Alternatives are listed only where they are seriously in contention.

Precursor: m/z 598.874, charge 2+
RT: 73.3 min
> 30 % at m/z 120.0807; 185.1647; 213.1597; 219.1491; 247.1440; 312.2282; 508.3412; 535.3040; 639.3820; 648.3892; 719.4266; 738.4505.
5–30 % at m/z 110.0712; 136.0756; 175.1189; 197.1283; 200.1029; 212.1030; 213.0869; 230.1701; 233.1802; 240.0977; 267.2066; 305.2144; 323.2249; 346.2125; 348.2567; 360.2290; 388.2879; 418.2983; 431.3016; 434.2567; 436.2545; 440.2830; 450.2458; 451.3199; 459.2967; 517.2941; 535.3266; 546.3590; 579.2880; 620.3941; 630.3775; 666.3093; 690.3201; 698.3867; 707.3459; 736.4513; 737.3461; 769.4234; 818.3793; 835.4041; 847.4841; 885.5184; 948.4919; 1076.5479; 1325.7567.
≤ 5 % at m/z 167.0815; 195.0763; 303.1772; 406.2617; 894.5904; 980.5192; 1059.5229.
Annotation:
451.3199 y1 +K(+304.21)
508.3412 y2 +G
639.3820 y3 +M
738.4505 y4 +V
885.5184 y5 +F
213.1597 b2 +VL
312.2282 b3 +V
459.2967 b4 +F
185.1647 a2
431.3016 a4
219.1491 int(VF-CO)
247.1440 int(VF)
346.2125 int(VFV)
360.2290 int(LVF)
120.0807 Imm-F
305.2144 cleaved tag
Ranked matches:
  VLVFVMGK(+304.21) 0.99
PTMs: a TMTpro tag on K8; Theoretical neutral mass: 1195.7323 Da; Bond coverage: 6 of 7; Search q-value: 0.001; From protein: Profilin-2 (Pfn2, Q9EPC6); Protein's organism: Rattus norvegicus; Order not fixed by the main ion series: V1-L2

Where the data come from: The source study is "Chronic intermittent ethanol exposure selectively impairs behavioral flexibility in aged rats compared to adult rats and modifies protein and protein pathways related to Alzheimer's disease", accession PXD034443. Organism of origin: Rattus norvegicus. Recorded for this sample: material: hippocampus; time: aged (70 weeks old at start); tmt mix: ethanol gavage and water gavage rats; fraction: 24. The peptides result from digestion with trypsin. Data acquired on Q Exactive HF.